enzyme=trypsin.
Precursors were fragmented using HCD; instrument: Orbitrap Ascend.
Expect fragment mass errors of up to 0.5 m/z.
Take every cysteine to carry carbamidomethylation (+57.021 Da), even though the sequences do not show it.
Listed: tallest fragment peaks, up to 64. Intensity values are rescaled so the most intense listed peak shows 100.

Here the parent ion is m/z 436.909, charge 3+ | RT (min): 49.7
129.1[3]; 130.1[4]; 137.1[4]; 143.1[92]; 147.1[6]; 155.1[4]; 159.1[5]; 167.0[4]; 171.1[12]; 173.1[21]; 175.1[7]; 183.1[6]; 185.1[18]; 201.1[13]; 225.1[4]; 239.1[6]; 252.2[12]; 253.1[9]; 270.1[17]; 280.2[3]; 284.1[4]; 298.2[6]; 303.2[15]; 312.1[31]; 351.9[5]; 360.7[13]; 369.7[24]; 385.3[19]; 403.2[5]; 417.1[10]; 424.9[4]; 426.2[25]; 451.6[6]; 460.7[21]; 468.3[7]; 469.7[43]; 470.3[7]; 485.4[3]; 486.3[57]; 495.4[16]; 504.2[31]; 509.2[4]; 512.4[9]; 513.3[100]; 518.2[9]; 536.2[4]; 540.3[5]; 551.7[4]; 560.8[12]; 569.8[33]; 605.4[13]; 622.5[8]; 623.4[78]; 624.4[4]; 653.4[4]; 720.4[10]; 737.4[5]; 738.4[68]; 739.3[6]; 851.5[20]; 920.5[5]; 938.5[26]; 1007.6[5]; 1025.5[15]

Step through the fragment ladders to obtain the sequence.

Converting the precursor at m/z 436.909 (3+) to neutral mass gives 1307.705 Da.

y series | from C-terminus | start H2O + H+ (19.018):
y? 185.1: +166.1 = a stretch that the mass alone does not identify
y? 298.2: +113.1 = L/I
y? 385.3: +87.1 = S
y? 486.3: +101.0 = T
y? 623.4: +137.1 = H
y? 738.4: +115.0 = D
y? 851.5: +113.1 = L/I
y? 938.5: +87.0 = S
y? 1025.5: +87.0 = S
Difference between MH+ and the last y ion: 283.2 = a gap that fits P + W (order open)

b fragments, read from the N-terminus, starting with one proton (1.007):
b2 171.1: +170.1 = a gap that fits A + V, or G + L/I (order open)
b3 284.1: +113.0 = L/I

Sequence with mass gaps: [170.1 Da]LSSLDHTSL[166.1 Da]. Read L as L or I.

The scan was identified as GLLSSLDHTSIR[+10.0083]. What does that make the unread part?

170.1 = GL (calculated 170.106)
166.1 = R[+10.0083] (calculated 166.109)
Peptide mass: 1307.707 Da (calculated).

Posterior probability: 0.99
Ions assigned: 143.1 is a2+ | 171.1 is b2+ | 185.1 is y1+ | 280.2 is y2-H2O+ | 284.1 is b3+ | 298.2 is y2+ | 312.1 is y5++ | 360.7 is y6-H2O++ | 369.7 is y6++ | 385.3 is y3+ | 426.2 is y7++ | 460.7 is y8-H2O++ | 468.3 is y4-H2O+ | 469.7 is y8++ | 486.3 is y4+ | 504.2 is y9-H2O++ | 513.3 is y9++ | 569.8 is y10++ | 605.4 is y5-H2O+ | 623.4 is y5+ | 624.4 is y5+ isotope | 720.4 is y6-H2O+ | 738.4 is y6+ | 739.3 is y6+ isotope | 851.5 is y7+ | 920.5 is y8-H2O+ | 938.5 is y8+ | 1007.6 is y9-H2O+ | 1025.5 is y9+